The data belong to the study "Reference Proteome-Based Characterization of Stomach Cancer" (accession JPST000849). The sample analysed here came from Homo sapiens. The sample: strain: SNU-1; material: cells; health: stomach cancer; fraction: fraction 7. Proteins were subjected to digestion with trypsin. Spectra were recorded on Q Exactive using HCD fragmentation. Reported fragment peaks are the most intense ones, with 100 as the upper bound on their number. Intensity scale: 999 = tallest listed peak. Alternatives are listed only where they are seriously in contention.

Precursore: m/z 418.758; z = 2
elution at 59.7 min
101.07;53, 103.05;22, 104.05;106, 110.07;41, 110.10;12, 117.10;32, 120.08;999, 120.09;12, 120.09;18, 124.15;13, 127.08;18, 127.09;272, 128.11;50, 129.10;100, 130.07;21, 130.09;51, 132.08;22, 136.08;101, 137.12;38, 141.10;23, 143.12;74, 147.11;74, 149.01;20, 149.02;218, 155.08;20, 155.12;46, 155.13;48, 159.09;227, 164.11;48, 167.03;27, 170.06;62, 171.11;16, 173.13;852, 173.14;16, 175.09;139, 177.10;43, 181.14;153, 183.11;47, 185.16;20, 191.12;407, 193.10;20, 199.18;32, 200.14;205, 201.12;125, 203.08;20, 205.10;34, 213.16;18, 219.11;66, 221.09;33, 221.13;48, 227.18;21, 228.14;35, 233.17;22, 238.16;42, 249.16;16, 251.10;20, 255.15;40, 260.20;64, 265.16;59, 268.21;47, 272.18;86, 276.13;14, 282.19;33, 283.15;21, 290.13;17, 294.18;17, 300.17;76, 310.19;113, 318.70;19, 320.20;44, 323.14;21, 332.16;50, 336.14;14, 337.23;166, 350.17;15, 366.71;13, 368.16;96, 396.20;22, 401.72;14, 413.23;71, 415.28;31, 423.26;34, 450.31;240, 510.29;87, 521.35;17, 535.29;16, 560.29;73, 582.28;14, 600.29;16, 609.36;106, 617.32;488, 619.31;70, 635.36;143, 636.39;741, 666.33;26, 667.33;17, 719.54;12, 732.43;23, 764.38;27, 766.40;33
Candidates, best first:
1) TVWLVGR(+6.02) [very strong, 99%]
PTMs: a heavy SILAC label on R7
Calculated monoisotopic mass: 835.5012 Da
From protein: NADPH:adrenodoxin oxidoreductase, mitochondrial (FDXR, P22570)
Position in protein: 222-228
Organism: Homo sapiens
Observed mass: 835.501 Da
Interpreted peaks:
Imm-W 159.09
y1-NH3+ 164.11
a2+ 173.13
y1+ 181.14
b2-H2O+ 183.11
b2+ 201.12
y2-NH3+ 221.13
y2+ 238.16
y5-NH3++ 310.19
y5++ 318.70
y3-NH3+ 320.20
y3+ 337.23
y4+ 450.31
y5+ 636.39